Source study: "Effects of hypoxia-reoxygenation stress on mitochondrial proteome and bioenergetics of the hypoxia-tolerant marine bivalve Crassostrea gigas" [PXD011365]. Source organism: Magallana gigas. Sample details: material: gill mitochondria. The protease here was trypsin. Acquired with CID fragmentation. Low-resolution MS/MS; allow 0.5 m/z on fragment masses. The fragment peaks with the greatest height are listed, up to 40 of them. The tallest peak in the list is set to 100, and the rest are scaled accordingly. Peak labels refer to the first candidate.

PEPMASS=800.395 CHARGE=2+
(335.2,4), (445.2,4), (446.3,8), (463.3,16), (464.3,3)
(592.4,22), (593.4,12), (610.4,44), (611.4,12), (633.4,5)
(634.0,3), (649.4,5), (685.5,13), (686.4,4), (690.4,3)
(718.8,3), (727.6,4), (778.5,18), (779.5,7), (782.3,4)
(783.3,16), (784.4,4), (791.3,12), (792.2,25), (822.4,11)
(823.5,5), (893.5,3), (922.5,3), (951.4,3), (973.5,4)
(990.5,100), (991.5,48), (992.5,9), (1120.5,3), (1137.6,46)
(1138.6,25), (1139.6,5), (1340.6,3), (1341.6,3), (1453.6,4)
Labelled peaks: [(649.4, "y5"), (778.5, "y6"), (893.5, "y7"), (990.5, "y8"), (1137.6, "y9"), (633.4, "y10^2+"), (335.2, "b3"), (463.3, "b4"), (610.4, "b5"), (822.4, "b7"), (951.4, "b8"), (1340.6, "b11"), (1453.6, "b12"), (727.6, "b12^2+"), (973.5, "y8-NH3"), (1120.5, "y9-NH3"), (445.2, "b4-H2O"), (446.3, "b4-NH3"), (592.4, "b5-H2O"), (791.3, "prec-H2O^2+"), (792.2, "prec-NH3^2+"), (464.3, "b4 iso1"), (611.4, "b5 iso1"), (779.5, "y6 iso1"), (823.5, "b7 iso1"), (991.5, "y8 iso1"), (1138.6, "y9 iso1")]
Likeliest peptide: YGNKFPDENFQLK [almost certain]
PTMs: none
Molecular formula: C74H106N18O22
Calculated monoisotopic mass: 1598.7729 Da
Backbone bonds with an ion: 8 of 12
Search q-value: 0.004
Neutral mass: 1598.775 Da
Stretches of unproven order: Y1-N3, N9-Q11